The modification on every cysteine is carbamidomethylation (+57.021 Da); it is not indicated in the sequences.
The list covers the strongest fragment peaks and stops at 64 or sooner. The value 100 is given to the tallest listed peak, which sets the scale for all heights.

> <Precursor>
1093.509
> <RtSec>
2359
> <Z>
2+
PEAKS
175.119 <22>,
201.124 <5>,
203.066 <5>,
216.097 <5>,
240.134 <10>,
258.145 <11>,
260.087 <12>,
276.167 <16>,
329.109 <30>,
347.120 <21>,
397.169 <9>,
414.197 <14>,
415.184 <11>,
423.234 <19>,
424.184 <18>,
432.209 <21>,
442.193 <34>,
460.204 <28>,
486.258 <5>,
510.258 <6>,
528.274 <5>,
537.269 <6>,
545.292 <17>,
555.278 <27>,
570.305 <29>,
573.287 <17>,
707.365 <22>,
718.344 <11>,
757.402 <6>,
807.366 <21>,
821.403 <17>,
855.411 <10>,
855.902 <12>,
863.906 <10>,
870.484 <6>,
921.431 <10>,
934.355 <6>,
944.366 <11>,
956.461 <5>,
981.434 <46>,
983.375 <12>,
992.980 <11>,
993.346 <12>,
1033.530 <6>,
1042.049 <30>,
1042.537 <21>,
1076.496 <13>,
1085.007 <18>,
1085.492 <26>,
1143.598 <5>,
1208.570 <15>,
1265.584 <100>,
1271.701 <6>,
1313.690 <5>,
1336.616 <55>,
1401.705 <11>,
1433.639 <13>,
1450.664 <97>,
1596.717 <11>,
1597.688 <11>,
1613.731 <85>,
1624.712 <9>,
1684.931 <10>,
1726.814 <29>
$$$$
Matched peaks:
y10	1265.58
y12	1450.66
y13	1613.73
y11	1336.62
y7	981.43
b5-H2O	442.19
b4-H2O	329.11
y14	1726.81
y4	570.31
b5	460.20
b6-H2O	555.28
y5	707.37
y1	175.12
y13^2+	807.37
a5	432.21
b4	347.12
y3	423.23
y6	821.40
a6	545.29
b6	573.29
y2	276.17
y9	1208.57
y8-H2O	1076.50
y12-NH3	1433.64
b3	260.09
y13-NH3	1596.72
int. GSL	258.15
b7-H2O	718.34
b9	921.43
int. GSL-H2O	240.13
y14^2+	863.91
b2	203.07
int. SL	201.12
Interpretation: SDGSLLYNAGNICNHFFTR
ID confidence: firm
Protein: UDP-N-acetylhexosamine pyrophosphorylase-like protein 1 (UAP1L1, Q3KQV9)
Species: Homo sapiens
Precursor neutral mass: 2185.003 Da
Order not shown by the fragments: S1-D2, N11-I12

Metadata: The sample was obtained from Homo sapiens. Recorded for this sample: run type: fraction series; strain: Hep3B; material: cells; health: hepatocellular carcinoma; method: Q Exactive, data-dependent LC-MS/MS; fraction: fraction 15. Method used for fragmentation: HCD.